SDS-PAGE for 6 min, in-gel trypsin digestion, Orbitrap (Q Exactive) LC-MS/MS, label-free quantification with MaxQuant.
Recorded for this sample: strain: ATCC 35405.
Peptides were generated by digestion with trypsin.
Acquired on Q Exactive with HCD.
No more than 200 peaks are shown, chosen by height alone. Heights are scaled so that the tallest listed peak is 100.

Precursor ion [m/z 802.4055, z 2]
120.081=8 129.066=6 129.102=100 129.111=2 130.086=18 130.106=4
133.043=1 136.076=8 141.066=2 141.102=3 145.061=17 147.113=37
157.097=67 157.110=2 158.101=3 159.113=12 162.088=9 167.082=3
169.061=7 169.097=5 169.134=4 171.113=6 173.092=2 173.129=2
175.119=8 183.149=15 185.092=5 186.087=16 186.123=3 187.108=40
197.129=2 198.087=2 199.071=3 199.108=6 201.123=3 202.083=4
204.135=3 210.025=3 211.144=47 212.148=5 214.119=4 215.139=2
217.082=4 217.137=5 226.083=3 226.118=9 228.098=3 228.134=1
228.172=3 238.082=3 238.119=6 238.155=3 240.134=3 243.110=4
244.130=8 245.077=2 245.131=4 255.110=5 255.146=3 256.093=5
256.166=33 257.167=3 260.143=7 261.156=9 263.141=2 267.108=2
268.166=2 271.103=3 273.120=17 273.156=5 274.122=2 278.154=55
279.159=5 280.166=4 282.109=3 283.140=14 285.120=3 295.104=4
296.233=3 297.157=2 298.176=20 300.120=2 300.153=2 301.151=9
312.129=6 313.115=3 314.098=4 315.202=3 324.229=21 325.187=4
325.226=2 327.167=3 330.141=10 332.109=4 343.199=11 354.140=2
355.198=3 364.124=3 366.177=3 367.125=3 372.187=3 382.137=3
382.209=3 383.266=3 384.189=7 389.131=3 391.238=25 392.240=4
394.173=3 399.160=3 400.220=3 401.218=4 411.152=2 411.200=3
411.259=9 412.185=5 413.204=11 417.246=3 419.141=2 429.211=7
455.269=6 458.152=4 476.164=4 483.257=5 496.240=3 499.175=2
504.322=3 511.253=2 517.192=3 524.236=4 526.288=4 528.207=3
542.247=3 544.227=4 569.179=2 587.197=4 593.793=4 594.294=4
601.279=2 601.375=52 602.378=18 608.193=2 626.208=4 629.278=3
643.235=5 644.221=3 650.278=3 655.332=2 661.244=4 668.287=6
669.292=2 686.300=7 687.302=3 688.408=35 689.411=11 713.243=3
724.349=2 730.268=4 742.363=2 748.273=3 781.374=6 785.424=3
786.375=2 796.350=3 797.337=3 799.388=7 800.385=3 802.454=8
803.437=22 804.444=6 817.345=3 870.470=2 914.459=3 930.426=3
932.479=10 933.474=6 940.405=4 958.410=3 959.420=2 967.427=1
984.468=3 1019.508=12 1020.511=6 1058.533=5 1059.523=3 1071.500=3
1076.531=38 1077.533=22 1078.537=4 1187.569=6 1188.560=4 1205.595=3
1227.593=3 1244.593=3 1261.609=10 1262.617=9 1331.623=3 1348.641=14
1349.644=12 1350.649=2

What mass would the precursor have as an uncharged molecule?
From (m/z − 1.00728) × 2 we get 1602.796 Da.

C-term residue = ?
Lysine (K)

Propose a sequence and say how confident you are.
GVVSGQGSEDSPLIMK (confidence 99%)

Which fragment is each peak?
a2 129.102
y1-NH3 130.086
a2 isotope 130.106
internal SG 145.061
y1 147.113
b2 157.097
b2 isotope 158.101
internal VS-CO 159.113
internal SP-H2O 167.082
internal VS-H2O 169.097
internal PL-CO 183.149
internal SP 185.092
internal GQ 186.087
internal VS 187.108
internal SE-H2O 199.071
internal PL 211.144
internal PL isotope 212.148
internal SE 217.082
internal IM-CO 217.137
internal VSG-H2O 226.118
a3 228.172
b3-H2O 238.155
internal GQG 243.110
internal VSG 244.130
internal ED 245.077
internal IM 245.131
internal SGQ-H2O 255.110
b3 256.166
b3 isotope 257.167
y2-H2O 260.143
internal SGQ 273.120
internal SGQ isotope 274.122
y2 278.154
y2 isotope 279.159
internal SPL-H2O 280.166
internal DSP-H2O 282.109
internal SPL 298.176
internal DSP 300.120
internal SED-H2O 314.098
a4 315.202
internal PLI 324.229
b4-H2O 325.187
internal SGQG 330.141
internal SED 332.109
b4 343.199
internal VSGQ 372.187
b5-H2O 382.209
internal GSED 389.131
y3 391.238
y3 isotope 392.240
b5 400.220
internal SPLI 411.259
internal DSPL 413.204
internal SEDS 419.141
internal PLIM 455.269
y4 504.322
b6-NH3 511.253
y11-H2O++ 593.793
y11-H2O++ isotope 594.294
y5 601.375
y5 isotope 602.378
y6 688.408
y6 isotope 689.411
y7-H2O 785.424
y8-H2O 914.459
y8 932.479
y9 1019.508
y9 isotope 1020.511
y10 1076.531
y10 isotope 1077.533
y10 2nd isotope 1078.537
y11-NH3 1187.569
y12-NH3 1244.593
y12 1261.609
y12 isotope 1262.617
y13-NH3 1331.623
y13 1348.641
y13 isotope 1349.644
y13 2nd isotope 1350.649

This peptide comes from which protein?
Cell shape-determining protein MreC (mreC, Q73N06), residues 196 to 211.

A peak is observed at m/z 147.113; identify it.
The peak at m/z 147.113 belongs to y1, i.e. the last residue (K), charge 1+.